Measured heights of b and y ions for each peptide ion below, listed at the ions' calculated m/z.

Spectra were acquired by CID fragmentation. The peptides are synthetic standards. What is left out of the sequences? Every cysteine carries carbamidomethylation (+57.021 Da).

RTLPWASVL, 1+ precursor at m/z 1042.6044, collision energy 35
- 371.240	11% [b(3)]
- 389.239	4% [y(4)]
- 468.293	6% [b(4)]
- 575.319	3% [y(5)]
- 654.372	26% [b(5)]
- 672.372	30% [y(6)]
- 725.409	20% [b(6)]
- 785.456	23% [y(7)]
- 812.441	33% [b(7)]
- 886.503	2% [y(8)]
- 911.510	100% [b(8)]

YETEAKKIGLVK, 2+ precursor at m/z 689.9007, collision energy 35
- 246.181	7% [y(2)]
- 293.113	23% [b(2)]
- 329.237	2% [y(6)(2+)]
- 359.265	3% [y(3)]
- 394.161	8% [b(3)]
- 416.287	19% [y(4)]
- 425.719	5% [b(7)(2+)]
- 428.803	12% [y(8)(2+)]
- 482.261	6% [b(8)(2+)]
- 493.324	4% [y(9)(2+)]
- 523.203	4% [b(4)]
- 529.371	20% [y(5)]
- 543.848	100% [y(10)(2+)]
- 567.314	4% [b(10)(2+)]
- 594.241	13% [b(5)]
- 608.369	21% [y(11)(2+)]
- 616.848	17% [b(11)(2+)]
- 657.466	57% [y(6)]
- 722.336	7% [b(6)]
- 785.561	30% [y(7)]
- 850.430	10% [b(7)]
- 856.598	41% [y(8)]
- 963.515	18% [b(8)]
- 985.640	16% [y(9)]
- 1020.536	6% [b(9)]
- 1086.688	30% [y(10)]
- 1133.620	17% [b(10)]
- 1215.731	3% [y(11)]
- 1232.688	24% [b(11)]

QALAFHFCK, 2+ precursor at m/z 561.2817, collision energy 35
- 200.103	22% [b(2)]
- 296.139	22% [y(4)(2+)]
- 307.143	33% [y(2)]
- 313.187	33% [b(3)]
- 369.673	22% [y(5)(2+)]
- 384.224	11% [b(4)]
- 405.192	11% [y(6)(2+)]
- 454.212	67% [y(3)]
- 461.734	33% [y(7)(2+)]
- 497.252	22% [y(8)(2+)]
- 531.293	22% [b(5)]
- 591.271	78% [y(4)]
- 668.352	22% [b(6)]
- 738.339	89% [y(5)]
- 809.376	100% [y(6)]
- 815.420	22% [b(7)]
- 922.460	89% [y(7)]
- 975.451	22% [b(8)]
- 993.497	11% [y(8)]

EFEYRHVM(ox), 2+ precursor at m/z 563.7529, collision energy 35
- 166.053	28% [y(1)]
- 265.122	21% [y(2)]
- 277.118	6% [b(2)]
- 279.644	17% [y(4)(2+)]
- 361.176	11% [y(5)(2+)]
- 402.181	13% [y(3)]
- 406.161	9% [b(3)]
- 425.697	19% [y(6)(2+)]
- 431.696	22% [b(6)(2+)]
- 481.230	84% [b(7)(2+)]
- 499.232	100% [y(7)(2+)]
- 558.282	6% [y(4)]
- 569.224	2% [b(4)]
- 721.345	31% [y(5)]
- 725.325	18% [b(5)]
- 850.388	20% [y(6)]
- 862.384	24% [b(6)]
- 961.453	66% [b(7)]
- 997.456	1% [y(7)]

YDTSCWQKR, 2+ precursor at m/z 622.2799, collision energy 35
- 279.098	6% [b(2)]
- 303.214	4% [y(2)]
- 380.145	4% [b(3)]
- 389.195	6% [y(5)(2+)]
- 431.272	8% [y(3)]
- 432.711	7% [y(6)(2+)]
- 483.235	100% [y(7)(2+)]
- 540.748	17% [y(8)(2+)]
- 617.352	9% [y(4)]
- 777.382	15% [y(5)]
- 864.414	14% [y(6)]
- 941.346	2% [b(7)]
- 965.462	10% [y(7)]
- 1069.441	1% [b(8)]
- 1080.489	2% [y(8)]

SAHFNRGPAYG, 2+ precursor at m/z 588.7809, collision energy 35
- 239.103	4% [y(2)]
- 296.135	9% [b(3)]
- 310.140	1% [y(3)]
- 385.688	2% [b(7)(2+)]
- 407.193	3% [y(4)]
- 434.215	3% [b(8)(2+)]
- 443.204	6% [b(4)]
- 464.214	5% [y(5)]
- 469.733	46% [b(9)(2+)]
- 509.746	100% [y(9)(2+)]
- 545.265	4% [y(10)(2+)]
- 551.265	66% [b(10)(2+)]
- 557.247	9% [b(5)]
- 620.315	4% [y(6)]
- 713.348	6% [b(6)]
- 734.358	17% [y(7)]
- 770.369	4% [b(7)]
- 867.422	1% [b(8)]
- 881.426	25% [y(8)]
- 938.459	5% [b(9)]
- 1018.485	2% [y(9)]